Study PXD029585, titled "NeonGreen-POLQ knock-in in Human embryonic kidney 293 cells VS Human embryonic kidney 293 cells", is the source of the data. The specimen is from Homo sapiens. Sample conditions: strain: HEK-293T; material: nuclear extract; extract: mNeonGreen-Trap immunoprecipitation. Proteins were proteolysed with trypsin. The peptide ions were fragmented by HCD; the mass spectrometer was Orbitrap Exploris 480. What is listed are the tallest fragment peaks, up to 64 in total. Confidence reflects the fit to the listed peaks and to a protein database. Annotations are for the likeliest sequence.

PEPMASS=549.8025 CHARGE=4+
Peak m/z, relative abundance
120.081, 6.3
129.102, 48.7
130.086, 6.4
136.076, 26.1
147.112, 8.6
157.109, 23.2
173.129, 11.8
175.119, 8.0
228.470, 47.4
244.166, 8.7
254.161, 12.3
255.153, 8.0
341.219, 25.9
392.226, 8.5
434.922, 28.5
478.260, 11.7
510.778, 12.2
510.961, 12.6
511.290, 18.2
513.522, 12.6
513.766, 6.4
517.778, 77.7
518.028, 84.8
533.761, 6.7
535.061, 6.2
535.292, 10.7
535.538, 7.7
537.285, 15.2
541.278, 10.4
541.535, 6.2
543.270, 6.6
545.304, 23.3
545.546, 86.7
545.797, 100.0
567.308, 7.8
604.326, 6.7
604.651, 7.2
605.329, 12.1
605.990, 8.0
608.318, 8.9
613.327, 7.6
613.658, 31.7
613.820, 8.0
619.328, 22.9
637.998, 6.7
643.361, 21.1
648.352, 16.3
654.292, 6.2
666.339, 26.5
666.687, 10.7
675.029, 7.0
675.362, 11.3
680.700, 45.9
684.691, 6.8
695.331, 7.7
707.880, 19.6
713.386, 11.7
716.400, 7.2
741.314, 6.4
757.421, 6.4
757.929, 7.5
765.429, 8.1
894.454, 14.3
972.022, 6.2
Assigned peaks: 147.112 = y1+ +K | 244.166 = y2+ +P | 341.219 = y3+ +P | 765.429 = y7+ | 434.922 = y12+++ | 716.400 = y13++ +E | 510.961 = y14+++ +V | 972.022 = y17++ +PWE | 648.352 = y17+++ | 680.700 = y18+++ +P | 510.778 = y18++++ | 254.161 = b2+ +RP | 537.285 = b4+ +PW | 666.339 = b5+ +E | 894.454 = b7+ +VE | 619.328 = b16+++ | 129.102 = y1-H2O+ | 130.086 = y1-NH3+ | 643.361 = y12-NH3++ | 757.421 = y14-NH3++ | 707.880 = b12-NH3++ | 545.304 = parent-H2O++++ | 545.546 = parent-NH3++++ | 511.290 = y14+++ M+1 | 545.797 = parent-NH3++++ M+1 | 757.929 = y14-NH3++ M+1
Call: RPPWEVEGARPRPGRNPPK (confidence 0.99)
Chemical formula: C97H154N34O25
Theoretical neutral mass: 2195.1824 Da
Explained intensity: 52%
Bonds covered: 10 of 18
Protein match: Transcriptional repressor NF-X1 (NFX1, Q12986)
Protein positions: 245-263
Species: Homo sapiens
Precursor neutral mass: 2195.181 Da